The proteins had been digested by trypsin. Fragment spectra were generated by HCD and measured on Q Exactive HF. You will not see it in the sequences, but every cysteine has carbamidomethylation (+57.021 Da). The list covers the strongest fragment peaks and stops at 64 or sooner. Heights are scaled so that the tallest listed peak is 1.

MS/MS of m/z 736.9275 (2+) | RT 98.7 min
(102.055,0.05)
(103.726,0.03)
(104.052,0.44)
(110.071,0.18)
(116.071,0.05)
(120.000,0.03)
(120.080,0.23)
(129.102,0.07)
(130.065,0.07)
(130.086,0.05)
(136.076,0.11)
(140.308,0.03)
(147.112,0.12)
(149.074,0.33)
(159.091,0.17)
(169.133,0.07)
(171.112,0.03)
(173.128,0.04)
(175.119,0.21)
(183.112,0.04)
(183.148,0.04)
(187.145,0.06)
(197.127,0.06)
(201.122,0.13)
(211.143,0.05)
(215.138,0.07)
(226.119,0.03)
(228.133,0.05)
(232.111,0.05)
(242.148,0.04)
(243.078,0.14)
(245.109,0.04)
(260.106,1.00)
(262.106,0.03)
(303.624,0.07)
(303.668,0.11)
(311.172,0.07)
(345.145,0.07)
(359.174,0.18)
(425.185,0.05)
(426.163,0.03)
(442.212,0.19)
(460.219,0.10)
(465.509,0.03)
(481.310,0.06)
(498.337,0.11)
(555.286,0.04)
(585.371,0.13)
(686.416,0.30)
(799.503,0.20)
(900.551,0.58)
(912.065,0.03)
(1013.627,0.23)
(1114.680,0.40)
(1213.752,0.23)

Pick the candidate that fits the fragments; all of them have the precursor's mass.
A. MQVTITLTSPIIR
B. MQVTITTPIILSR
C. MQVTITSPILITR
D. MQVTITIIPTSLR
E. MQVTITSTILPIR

Candidate A. Matched b and y ions stand at 12 for A, 9 for B, 9 for C, 10 for D and 10 for E.

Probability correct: 0.99
Matched peaks: 175.119 [y1], 498.337 [y4], 585.371 [y5], 686.416 [y6], 799.503 [y7], 900.551 [y8], 1013.627 [y9], 1114.680 [y10], 1213.752 [y11], 260.106 [b2], 359.174 [b3], 460.219 [b4], 481.310 [y4-NH3], 243.078 [b2-NH3], 442.212 [b4-H2O], 555.286 [b5-H2O], 232.111 [a2], 173.128 [int(VT-CO)], 183.112 [int(VT-H2O)], 183.148 [int(PI-CO)], 187.145 [int(TI-CO)], 197.127 [int(TI-H2O)], 201.122 [int(VT)], 211.143 [int(PI)], 215.138 [int(TI)], 228.133 [int(QV)], 104.052 [immonium M]